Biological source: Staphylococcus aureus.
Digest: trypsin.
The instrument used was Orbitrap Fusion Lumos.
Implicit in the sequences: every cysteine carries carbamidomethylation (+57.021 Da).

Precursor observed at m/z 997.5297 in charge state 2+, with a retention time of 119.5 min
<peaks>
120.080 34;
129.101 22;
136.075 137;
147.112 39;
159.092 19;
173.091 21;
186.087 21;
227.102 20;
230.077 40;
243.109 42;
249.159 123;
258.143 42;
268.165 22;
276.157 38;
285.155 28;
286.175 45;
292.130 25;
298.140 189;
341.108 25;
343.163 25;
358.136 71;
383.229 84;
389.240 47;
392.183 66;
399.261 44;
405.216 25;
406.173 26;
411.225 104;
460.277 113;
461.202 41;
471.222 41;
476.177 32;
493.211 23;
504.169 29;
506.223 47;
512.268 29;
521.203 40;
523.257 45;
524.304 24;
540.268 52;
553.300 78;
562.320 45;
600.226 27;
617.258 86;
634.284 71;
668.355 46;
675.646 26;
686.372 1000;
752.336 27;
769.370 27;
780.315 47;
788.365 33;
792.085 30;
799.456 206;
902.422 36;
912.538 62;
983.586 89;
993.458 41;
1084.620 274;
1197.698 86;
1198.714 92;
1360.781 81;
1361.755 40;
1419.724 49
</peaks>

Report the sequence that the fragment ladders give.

At charge 2+, a precursor m/z of 997.5297 gives a neutral mass of 1993.045 Da.

Start at 19.018 (water plus a proton) and follow the y series from the C-terminus:
y1 147.112: +128.094 = K
y2 276.157: +129.045 = E
y3 389.240: +113.083 = L/I
y4 460.277: +71.037 = A
y6 686.372: +226.095 = a gap that may be E + P (this step gives no order)
y7 799.456: +113.084 = L/I
y8 912.538: +113.082 = L/I
y9 983.586: +71.048 = A
y10 1084.620: +101.034 = T
y11 1197.698: +113.078 = L/I
y12 1360.781: +163.083 = Y
Beyond the last y ion, up to the whole peptide (MH+): 633.27 = a gap, not read here

The b series goes from the N-terminus, and its starting value is a proton (1.007):
b ion 392.183: +391.176 = a gap, not read here
b ion 506.223: +114.040 = N
b ion 634.284: +128.061 = Q

Result: [391.176]NQYLTALL[226.095]ALEK, incomplete where a mass is shown. Any L could be I.

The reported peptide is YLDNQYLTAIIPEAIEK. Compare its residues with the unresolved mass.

YLD weighs 391.174, for the gap of 391.176.
PE weighs 226.095, for the gap of 226.095.
Its calculated mass is 1993.041 Da, and the precursor gives 1993.045.

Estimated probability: 0.99
Explained peaks:
ion	m/z
y1-H2O	129.101
imm(Y)	136.075
y1	147.112
TA internal	173.091
PE internal	227.102
DN internal	230.077
NQ internal	243.109
a2	249.159
y2-H2O	258.143
LTA-H2O internal	268.165
y2	276.157
LTA internal	286.175
QY internal	292.130
PEA internal	298.140
LDN internal	343.163
DNQ internal	358.136
y3	389.240
b3	392.183
LTAI internal	399.261
QYL internal	405.216
NQY internal	406.173
IPEA internal	411.225
y4	460.277
LDNQ internal	471.222
b4	506.223
DNQY internal	521.203
PEAIE internal	540.268
b5-NH3	617.258
b5	634.284
y6-H2O	668.355
y6	686.372
b6-NH3	780.315
y7	799.456
y8	912.538
y9	983.586
b8-H2O	993.458
y10	1084.620
y11	1197.698
y12	1360.781